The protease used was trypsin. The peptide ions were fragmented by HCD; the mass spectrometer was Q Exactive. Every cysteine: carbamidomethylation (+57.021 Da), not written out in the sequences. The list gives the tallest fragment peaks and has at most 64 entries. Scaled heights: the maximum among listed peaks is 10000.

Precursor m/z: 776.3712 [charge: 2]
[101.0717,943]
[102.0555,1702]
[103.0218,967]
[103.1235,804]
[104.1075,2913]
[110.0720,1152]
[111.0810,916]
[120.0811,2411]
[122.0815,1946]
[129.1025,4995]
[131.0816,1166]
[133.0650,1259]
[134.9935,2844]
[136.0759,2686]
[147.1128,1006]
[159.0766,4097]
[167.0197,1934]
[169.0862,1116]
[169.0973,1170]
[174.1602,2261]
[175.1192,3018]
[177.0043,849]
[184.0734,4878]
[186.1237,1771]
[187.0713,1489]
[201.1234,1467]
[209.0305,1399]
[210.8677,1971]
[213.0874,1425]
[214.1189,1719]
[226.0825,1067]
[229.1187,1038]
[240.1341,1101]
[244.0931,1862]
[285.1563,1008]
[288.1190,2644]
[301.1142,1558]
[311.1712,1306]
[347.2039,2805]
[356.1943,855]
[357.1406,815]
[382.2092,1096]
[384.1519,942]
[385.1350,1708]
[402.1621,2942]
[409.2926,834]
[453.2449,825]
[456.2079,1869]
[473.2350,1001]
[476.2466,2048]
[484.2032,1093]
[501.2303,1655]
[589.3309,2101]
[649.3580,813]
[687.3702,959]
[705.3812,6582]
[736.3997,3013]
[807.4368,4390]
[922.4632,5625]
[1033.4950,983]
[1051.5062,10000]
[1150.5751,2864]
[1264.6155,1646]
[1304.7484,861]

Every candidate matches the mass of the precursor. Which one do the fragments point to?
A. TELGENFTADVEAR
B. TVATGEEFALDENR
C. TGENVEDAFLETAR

C, which is TGENVEDAFLETAR. Matched fragment ions of the b and y series: 1 for A, 2 for B and 14 for C.

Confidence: secure, 99%
Assigned peaks: 102.0555 = imm. E | 120.0811 = imm. F | 131.0816 = a_2 | 159.0766 = b_2 | 175.1192 = y_1 | 186.1237 = internal NV-CO | 187.0713 = internal GE | 201.1234 = internal VE-CO | 214.1189 = internal NV | 226.0825 = internal EN-H2O | 229.1187 = internal VE | 244.0931 = internal EN | 288.1190 = b_3 | 301.1142 = internal GEN | 347.2039 = y_3 | 384.1519 = b_4-H2O | 385.1350 = b_4-NH3 | 402.1621 = b_4 | 473.2350 = a_5 | 476.2466 = y_4 | 484.2032 = b_5-NH3 | 501.2303 = b_5 | 589.3309 = y_5 | 736.3997 = y_6 | 807.4368 = y_7 | 922.4632 = y_8 | 1033.4950 = y_9-H2O | 1051.5062 = y_9 | 1150.5751 = y_10 | 1264.6155 = y_11